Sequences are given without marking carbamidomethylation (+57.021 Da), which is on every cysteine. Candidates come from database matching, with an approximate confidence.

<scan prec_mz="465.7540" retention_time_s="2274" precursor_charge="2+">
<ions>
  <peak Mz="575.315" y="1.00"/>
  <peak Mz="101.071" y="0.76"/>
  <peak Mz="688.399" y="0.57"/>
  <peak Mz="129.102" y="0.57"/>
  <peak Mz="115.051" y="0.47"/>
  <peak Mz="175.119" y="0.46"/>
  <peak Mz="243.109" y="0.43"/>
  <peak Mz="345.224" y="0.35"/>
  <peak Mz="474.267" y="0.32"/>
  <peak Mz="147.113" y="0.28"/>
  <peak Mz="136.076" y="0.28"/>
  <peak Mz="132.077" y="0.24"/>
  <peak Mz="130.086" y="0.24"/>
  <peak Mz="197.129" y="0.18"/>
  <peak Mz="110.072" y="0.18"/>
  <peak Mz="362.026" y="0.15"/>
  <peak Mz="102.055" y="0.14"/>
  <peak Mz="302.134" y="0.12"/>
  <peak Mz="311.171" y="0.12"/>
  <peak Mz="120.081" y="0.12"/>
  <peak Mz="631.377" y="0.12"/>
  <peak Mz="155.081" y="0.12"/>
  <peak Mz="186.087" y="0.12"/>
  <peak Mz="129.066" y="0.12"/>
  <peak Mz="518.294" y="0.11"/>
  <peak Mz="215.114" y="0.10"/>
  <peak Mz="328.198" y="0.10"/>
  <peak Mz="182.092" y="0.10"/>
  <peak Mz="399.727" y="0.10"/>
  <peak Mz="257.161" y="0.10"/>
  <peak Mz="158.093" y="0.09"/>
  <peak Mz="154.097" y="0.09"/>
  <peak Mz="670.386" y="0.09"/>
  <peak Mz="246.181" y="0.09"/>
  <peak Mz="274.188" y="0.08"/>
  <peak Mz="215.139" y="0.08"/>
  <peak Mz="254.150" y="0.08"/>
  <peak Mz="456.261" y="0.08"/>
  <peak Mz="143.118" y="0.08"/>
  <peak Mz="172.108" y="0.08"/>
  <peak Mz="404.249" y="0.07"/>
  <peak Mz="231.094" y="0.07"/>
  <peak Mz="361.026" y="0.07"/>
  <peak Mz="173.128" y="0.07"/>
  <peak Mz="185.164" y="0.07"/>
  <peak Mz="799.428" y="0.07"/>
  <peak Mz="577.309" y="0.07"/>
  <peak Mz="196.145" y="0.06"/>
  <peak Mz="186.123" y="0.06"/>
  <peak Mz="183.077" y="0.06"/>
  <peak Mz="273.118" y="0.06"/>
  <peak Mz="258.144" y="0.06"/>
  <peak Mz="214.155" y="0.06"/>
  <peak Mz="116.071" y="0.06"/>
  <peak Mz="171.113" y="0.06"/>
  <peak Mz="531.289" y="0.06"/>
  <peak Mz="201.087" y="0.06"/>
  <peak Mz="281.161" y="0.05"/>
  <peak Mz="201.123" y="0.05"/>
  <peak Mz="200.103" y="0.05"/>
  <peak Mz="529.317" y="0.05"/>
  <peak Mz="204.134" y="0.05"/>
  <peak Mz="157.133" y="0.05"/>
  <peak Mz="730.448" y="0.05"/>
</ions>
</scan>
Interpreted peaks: 175.119 (y1 +R), 274.188 (y2 +V), 345.224 (y3 +A), 474.267 (y4 +E), 575.315 (y5 +T), 688.399 (y6 +L), 115.051 (b2 +GG), 243.109 (b3 +Q), 158.093 (y1-NH3), 257.161 (y2-NH3), 328.198 (y3-NH3), 456.261 (y4-H2O), 670.386 (y6-H2O), 799.428 (y7-NH3), 399.727 (y7-H2O(2+)), 215.114 (a3), 143.118 (internal AV-CO), 171.113 (internal AV), 183.077 (internal EA-H2O), 186.087 (internal GQ), 197.129 (internal LT-H2O), 201.087 (internal EA), 215.139 (internal LT), 302.134 (internal TEA), 101.071 (immonium Q), 102.055 (immonium E)
Candidate: GGQLTEAVR - 99%
Mods: none
Error: +0.4 ppm
Share of listed intensity explained: 59%
Measured neutral mass: 929.493 Da
Cleavage: one end was not made by the enzyme
Order taken from the database: none

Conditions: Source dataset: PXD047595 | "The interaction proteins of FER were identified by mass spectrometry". Organism of origin: Arabidopsis thaliana. Proteins were subjected to digestion with trypsin. Fragmentation: HCD; instrument: Q Exactive Plus.